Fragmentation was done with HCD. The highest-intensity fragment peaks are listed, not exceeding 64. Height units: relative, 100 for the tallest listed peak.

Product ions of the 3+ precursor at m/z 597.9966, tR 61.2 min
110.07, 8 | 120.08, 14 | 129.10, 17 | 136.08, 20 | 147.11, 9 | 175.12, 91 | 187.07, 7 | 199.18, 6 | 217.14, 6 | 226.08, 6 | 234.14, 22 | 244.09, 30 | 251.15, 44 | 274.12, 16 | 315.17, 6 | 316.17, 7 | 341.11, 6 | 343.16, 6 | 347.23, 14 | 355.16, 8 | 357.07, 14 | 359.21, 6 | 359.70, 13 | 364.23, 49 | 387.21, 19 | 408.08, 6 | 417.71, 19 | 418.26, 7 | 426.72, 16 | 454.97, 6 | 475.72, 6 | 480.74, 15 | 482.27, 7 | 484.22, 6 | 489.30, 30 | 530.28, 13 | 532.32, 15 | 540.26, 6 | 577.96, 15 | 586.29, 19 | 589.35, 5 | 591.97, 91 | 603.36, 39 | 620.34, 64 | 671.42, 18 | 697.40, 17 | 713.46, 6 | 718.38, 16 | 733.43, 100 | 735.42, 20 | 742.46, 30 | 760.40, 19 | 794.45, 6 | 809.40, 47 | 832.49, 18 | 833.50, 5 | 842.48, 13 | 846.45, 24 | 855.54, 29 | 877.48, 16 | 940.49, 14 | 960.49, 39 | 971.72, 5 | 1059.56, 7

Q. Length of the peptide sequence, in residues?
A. Residue count: 17.

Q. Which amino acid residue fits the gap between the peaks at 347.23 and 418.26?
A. The separation is 71.03, consistent with alanine (A) at residue mass 71.04.

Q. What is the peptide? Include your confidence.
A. {"LHLPAADQNVIMAALSK": 0.99}

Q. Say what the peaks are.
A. [(110.07, "Imm-H"), (129.10, "y1-18"), (147.11, "y1"), (187.07, "internal-AD"), (234.14, "y2"), (244.09, "internal-DQ"), (251.15, "b2"), (274.12, "internal-MAA"), (316.17, "internal-IMA"), (347.23, "y3"), (355.16, "internal-PAAD"), (359.70, "b7^2"), (364.23, "b3"), (387.21, "internal-IMAA"), (418.26, "y4"), (480.74, "b9^2"), (489.30, "y5"), (530.28, "b10^2"), (532.32, "b5"), (603.36, "b6"), (620.34, "y6"), (718.38, "b7"), (733.43, "y7"), (832.49, "y8"), (846.45, "b8"), (960.49, "b9"), (1059.56, "b10")]

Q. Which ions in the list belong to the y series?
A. y1, y2, y3, y4, y5, y6, y7 and y8.

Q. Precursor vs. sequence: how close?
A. The theoretical value, m/z 597.9977, yields a relative error of -1.9 ppm.

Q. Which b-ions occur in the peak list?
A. b2, b3, b5, b6, b7, b8, b9 and b10.